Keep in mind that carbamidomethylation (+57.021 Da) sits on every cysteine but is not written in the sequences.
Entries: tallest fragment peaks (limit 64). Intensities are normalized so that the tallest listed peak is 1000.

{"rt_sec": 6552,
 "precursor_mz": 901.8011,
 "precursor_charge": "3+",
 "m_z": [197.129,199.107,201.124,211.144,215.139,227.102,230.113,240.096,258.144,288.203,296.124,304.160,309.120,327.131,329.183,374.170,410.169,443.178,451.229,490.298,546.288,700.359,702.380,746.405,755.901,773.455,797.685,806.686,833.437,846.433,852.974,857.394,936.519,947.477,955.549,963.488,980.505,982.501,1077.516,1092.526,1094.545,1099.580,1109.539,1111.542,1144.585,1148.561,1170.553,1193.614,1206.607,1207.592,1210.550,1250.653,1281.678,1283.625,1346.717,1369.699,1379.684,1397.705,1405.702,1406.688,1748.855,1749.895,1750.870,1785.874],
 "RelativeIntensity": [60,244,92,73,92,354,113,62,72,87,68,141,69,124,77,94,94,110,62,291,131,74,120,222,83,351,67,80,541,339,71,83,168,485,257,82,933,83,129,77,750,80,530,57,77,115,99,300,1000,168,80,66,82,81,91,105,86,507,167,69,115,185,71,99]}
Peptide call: KVTQVVYHPSEELVFTGSPDTTLR (prob. 90%)
Modified residues: none
Monoisotopic mass: 2702.3915 Da
Error: -3.7 ppm
Cleavages seen: 9 of 23
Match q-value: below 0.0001
Protein match: Pre-mRNA-processing factor 19 (A0A5K4F9L9)
Residues: 287-310
Species: Schistosoma mansoni
Precursor neutral mass: 2702.381 Da
Order taken from the database: K1-H8, P9-E12, G17-S18, P19-D20, L23-R24
Peak assignments: {"211.14": "b2-NH3", "288.20": "y2", "329.18": "internal VTQ", "443.18": "internal PSEE", "490.30": "y4", "702.38": "y6", "755.90": "b13 2+", "846.43": "y8", "947.48": "y9", "1077.52": "y10-NH3", "1094.55": "y10", "1193.61": "y11", "1250.65": "b11-H2O", "1379.68": "b12-H2O", "1397.71": "b12", "1748.86": "y16"}

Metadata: Sample organism: Schistosoma mansoni. The sample was digested using trypsin.